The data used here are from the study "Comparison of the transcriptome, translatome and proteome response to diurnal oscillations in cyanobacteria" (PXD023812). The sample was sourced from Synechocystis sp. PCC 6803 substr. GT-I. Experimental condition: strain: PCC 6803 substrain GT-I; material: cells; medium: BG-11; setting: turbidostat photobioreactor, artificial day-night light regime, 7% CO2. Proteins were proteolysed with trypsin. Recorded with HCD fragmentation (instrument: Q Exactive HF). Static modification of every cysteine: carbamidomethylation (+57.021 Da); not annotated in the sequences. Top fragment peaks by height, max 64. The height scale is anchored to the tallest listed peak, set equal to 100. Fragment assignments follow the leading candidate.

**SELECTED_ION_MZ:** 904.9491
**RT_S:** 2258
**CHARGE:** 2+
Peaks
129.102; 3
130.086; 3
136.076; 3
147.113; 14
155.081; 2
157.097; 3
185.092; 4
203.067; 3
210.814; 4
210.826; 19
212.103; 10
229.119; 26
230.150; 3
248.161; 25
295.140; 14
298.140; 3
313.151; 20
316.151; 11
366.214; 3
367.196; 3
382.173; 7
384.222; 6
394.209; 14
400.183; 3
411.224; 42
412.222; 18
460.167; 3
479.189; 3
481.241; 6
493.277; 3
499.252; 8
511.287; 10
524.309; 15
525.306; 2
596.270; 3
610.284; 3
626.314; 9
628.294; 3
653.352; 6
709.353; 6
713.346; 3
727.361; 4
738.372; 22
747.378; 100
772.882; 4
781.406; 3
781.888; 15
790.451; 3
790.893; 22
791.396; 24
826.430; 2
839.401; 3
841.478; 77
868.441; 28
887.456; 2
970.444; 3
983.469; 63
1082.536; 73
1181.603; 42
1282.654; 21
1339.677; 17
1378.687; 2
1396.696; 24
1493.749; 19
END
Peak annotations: 147.113 y1 +K; 248.161 y2 +T; 411.224 y3 +Y; 524.309 y4 +I; 653.352 y5 +E; 781.406 y6 +Q; 868.441 y7 +S; 983.469 y8 +D; 1082.536 y9 +V; 1181.603 y10 +V; 1282.654 y11 +T; 1339.677 y12 +G; 1396.696 y13 +G; 1493.749 y14 +P; 747.378 y14^2+; 790.893 y15^2+ +S; 229.119 b2 +ID; 316.151 b3 +S; 628.294 b7; 727.361 b8 +V; 826.430 b9 +V; 129.102 y1-H2O; 130.086 y1-NH3; 230.150 y2-H2O; 1378.687 y13-H2O; 738.372 y14-H2O^2+; 781.888 y15-H2O^2+; 839.401 y16-H2O^2+; 298.140 b3-H2O; 610.284 b7-H2O; 709.353 b8-H2O; 155.081 int. PG; 157.097 int. SP-CO; 185.092 int. SP; 203.067 int. DS; 212.103 int. PGG; 313.151 int. PGGT; 412.222 int. PGGTV; 460.167 int. DSQE; 511.287 int. PGGTVV; 136.076 imm. Y; 791.396 y15^2+ isotope
Top candidate: IDSPGGTVVDSQEIYTK
Assignment confidence: confident, 99%
Formula: C78H125N19O30
Calculated mass: 1807.8840 Da
Precursor mass error: -0.2 ppm
Explained intensity: 79%
Source protein: Putative protease slr0021 (slr0021, Q55682)
Protein positions: 49-65
Measured neutral mass: 1807.884 Da
Order not shown by the fragments: I1-D2